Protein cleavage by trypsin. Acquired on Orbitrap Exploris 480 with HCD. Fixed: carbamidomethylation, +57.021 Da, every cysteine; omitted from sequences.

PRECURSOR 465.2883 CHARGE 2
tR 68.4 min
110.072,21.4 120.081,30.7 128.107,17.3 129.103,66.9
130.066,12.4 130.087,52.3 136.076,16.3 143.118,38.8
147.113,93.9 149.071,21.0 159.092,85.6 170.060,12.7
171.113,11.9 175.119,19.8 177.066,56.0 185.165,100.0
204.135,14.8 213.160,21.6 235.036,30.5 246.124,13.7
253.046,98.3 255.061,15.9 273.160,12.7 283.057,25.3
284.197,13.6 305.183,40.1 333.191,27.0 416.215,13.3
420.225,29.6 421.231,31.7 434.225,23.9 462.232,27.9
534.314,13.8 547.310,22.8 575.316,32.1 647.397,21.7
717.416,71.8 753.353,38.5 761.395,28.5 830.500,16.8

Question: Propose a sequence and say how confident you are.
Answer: VLGLIETGK
Confidence in the match: 99%

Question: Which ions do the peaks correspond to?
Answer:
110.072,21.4 [unknown] 120.081,30.7 [unknown] 128.107,17.3 [unknown] 129.103,66.9 [y1-H2O]
130.066,12.4 [unknown] 130.087,52.3 [y1-NH3] 136.076,16.3 [unknown] 143.118,38.8 [unknown]
147.113,93.9 [y1] 149.071,21.0 [unknown] 159.092,85.6 [unknown] 170.060,12.7 [unknown]
171.113,11.9 [unknown] 175.119,19.8 [unknown] 177.066,56.0 [unknown] 185.165,100.0 [a2]
204.135,14.8 [y2] 213.160,21.6 [b2] 235.036,30.5 [unknown] 246.124,13.7 [unknown]
253.046,98.3 [unknown] 255.061,15.9 [unknown] 273.160,12.7 [unknown] 283.057,25.3 [unknown]
284.197,13.6 [internal-LGL] 305.183,40.1 [y3] 333.191,27.0 [unknown] 416.215,13.3 [y4-H2O]
420.225,29.6 [unknown] 421.231,31.7 [unknown] 434.225,23.9 [y4] 462.232,27.9 [unknown]
534.314,13.8 [unknown] 547.310,22.8 [y5] 575.316,32.1 [unknown] 647.397,21.7 [unknown]
717.416,71.8 [y7] 753.353,38.5 [unknown] 761.395,28.5 [unknown] 830.500,16.8 [y8]

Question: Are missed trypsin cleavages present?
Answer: No, none.

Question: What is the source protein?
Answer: Aldehyde dehydrogenase domain-containing protein (101740694, A0A8R2APB6), residues 340 to 348.

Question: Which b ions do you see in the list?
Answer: b2.